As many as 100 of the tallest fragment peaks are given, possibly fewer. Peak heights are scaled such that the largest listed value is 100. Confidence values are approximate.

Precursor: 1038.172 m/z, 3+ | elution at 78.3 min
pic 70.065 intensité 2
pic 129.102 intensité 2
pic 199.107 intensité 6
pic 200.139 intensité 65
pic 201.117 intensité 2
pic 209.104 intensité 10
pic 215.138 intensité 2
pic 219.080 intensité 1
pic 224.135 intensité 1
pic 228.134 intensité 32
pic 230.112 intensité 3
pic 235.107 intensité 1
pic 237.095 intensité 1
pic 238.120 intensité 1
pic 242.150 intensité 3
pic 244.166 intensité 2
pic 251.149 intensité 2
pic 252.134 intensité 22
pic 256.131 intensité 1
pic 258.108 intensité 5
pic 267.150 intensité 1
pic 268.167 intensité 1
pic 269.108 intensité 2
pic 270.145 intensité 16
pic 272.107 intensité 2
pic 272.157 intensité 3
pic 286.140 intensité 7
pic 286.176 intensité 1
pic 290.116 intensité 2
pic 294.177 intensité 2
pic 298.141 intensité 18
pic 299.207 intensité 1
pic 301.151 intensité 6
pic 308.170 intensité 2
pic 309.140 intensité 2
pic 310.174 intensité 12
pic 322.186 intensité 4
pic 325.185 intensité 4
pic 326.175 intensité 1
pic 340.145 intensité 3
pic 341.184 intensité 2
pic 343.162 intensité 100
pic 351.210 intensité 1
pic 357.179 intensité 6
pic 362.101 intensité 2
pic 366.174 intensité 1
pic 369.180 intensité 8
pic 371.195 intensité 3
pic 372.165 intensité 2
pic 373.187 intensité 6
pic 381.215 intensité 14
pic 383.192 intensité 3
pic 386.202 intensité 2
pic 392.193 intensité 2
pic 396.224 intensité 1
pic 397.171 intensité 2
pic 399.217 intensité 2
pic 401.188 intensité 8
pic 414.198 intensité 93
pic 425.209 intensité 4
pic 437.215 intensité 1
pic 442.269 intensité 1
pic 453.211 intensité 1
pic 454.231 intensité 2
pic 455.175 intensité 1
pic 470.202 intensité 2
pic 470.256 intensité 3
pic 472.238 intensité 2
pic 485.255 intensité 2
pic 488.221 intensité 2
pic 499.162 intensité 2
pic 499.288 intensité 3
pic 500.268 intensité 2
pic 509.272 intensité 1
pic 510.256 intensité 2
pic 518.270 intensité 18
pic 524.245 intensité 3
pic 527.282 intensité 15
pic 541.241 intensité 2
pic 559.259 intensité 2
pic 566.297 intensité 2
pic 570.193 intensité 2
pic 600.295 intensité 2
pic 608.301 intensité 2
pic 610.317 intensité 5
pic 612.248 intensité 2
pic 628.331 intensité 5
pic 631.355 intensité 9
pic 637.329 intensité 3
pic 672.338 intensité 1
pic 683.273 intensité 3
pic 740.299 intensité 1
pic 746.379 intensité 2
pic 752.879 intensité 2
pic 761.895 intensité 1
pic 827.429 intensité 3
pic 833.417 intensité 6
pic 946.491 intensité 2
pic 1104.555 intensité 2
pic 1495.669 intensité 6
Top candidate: (+57.02)-VADALTQAVAHMDDLPTAMSALSDLHAYK, favoured
Observed mass: 3111.494 Da
Fragment annotation: {"P immonium": 70.07, "a1": 129.10, "internal PT": 199.11, "a2": 200.14, "internal AH": 209.10, "internal LT": 215.14, "internal MS": 219.08, "b2": 228.13, "internal TQ": 230.11, "internal AY": 235.11, "internal AVA": 242.15, "internal LH": 251.15, "internal PTA-H2O": 252.13, "internal ADA": 258.11, "internal ALT-H2O": 268.17, "internal HM": 269.11, "internal PTA": 270.15, "internal AMS-H2O": 272.11, "internal ALT": 286.18, "internal AMS": 290.12, "internal TQA": 301.15, "internal VAH": 308.17, "y2": 310.17, "internal LHA": 322.19, "internal AHM": 340.15, "b3": 343.16, "internal MDD": 362.10, "internal DLH": 366.17, "internal ADAL": 371.20, "internal HAY": 372.17, "y3": 381.22, "a4": 386.20, "internal PTAM": 401.19, "b4": 414.20, "internal DLHA": 437.22, "internal SDLH": 453.21, "internal PTAMS": 488.22, "internal HMDD": 499.16, "a5": 499.29, "y9-H2O++": 500.27, "y9++": 509.27, "y4": 518.27, "b5": 527.28, "b6-H2O": 610.32, "b6": 628.33, "y5": 631.36, "y6": 746.38, "y14++": 752.88, "b8": 827.43, "y7": 833.42, "y8": 946.49, "y10": 1104.56, "b14": 1495.67}

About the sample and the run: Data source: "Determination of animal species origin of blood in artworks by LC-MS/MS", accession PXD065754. Experimental condition: extract: tryptic peptide digest. Proteins were proteolysed with trypsin. The mass spectrometer was timsTOF HT.